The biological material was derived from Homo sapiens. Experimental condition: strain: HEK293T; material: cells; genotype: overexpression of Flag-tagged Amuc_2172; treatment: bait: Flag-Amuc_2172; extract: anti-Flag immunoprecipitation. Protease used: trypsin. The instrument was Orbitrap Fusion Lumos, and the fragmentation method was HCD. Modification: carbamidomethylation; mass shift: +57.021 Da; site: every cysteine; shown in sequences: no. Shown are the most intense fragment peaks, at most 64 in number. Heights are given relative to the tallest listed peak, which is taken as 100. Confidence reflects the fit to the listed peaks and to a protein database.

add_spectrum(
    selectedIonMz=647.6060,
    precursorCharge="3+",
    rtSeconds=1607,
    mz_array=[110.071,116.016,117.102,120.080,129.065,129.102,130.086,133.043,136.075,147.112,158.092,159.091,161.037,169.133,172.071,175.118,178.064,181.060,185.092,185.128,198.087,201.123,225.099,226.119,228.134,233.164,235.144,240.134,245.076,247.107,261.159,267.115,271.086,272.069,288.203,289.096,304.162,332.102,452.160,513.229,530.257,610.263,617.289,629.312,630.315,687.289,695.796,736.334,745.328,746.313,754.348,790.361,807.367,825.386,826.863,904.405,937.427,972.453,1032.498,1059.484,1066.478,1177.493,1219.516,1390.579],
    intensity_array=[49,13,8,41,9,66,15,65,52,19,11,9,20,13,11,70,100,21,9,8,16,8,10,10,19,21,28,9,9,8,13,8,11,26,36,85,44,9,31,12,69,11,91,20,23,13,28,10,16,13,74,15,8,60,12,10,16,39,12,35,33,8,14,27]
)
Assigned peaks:
175.12 y1 +R
304.16 y2 +E
530.26 y4 +PE
617.29 y5 +S
754.35 y6 +H
825.39 y7 +A
972.45 y8 +F
1059.48 y9 +S
1219.52 y10 +C
610.26 y10++
1390.58 y12 +GN
695.80 y12++
745.33 y13++ +V
826.86 y14++ +Y
289.10 b2 +CQ
452.16 b3 +Y
158.09 y1-NH3
513.23 y4-NH3
736.33 y6-H2O
807.37 y7-H2O
271.09 b2-H2O
272.07 b2-NH3
133.04 a1
172.07 int. GN
185.09 int. SP
225.10 int. HS
332.10 int. GNC
110.07 H immonium
120.08 F immonium
136.08 Y immonium
Peptide candidates:
* CQYVGNCSFAHSPEER | 99%
Mods: only the fixed ones
Elemental formula: C80H117N25O28S2
Precursor error: +1.0 ppm
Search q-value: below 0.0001
Precursor neutral mass: 1939.796 Da
Residues the ladder does not order: C1-Q2, G5-N6, P13-E14